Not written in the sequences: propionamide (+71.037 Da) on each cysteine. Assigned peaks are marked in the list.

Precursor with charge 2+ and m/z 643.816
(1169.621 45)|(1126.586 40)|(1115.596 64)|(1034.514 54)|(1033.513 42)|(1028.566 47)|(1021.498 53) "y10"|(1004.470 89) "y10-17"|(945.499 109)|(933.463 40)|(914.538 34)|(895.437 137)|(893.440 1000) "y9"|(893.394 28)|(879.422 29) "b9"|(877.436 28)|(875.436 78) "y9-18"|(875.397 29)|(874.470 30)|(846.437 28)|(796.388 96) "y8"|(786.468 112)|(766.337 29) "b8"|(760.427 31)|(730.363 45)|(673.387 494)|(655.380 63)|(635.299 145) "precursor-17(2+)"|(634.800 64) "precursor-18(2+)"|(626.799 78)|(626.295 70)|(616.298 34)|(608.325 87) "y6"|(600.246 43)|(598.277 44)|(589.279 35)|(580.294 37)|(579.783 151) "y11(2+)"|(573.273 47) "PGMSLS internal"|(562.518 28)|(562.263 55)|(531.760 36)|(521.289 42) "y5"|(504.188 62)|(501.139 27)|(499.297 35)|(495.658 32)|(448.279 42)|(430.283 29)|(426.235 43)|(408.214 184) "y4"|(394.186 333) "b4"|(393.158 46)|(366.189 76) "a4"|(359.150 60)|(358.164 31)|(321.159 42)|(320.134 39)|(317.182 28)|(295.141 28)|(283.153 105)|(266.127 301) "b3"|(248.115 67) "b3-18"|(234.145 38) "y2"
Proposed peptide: GAHQPGMSLSSSK
P(correct): 0.99
Modifications: none
Calculated monoisotopic mass: 1285.6085 Da
Cleavages seen: 8 of 12
Order taken from the database: G1-A2, G6-M7, S12-K13

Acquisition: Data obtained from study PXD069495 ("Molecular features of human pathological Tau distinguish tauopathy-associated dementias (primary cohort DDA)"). Organism of origin: Homo sapiens. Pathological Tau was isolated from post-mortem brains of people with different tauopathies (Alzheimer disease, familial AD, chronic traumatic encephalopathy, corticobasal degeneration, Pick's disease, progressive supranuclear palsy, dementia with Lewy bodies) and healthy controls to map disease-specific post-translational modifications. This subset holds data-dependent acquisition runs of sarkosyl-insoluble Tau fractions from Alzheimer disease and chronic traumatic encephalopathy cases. Recorded for this sample: material: cerebral cortex; clinical group: chronic traumatic encephalopathy; extract: sarkosyl-insoluble fraction. Peptides were produced with trypsin as the protease. Instrument: timsTOF Pro.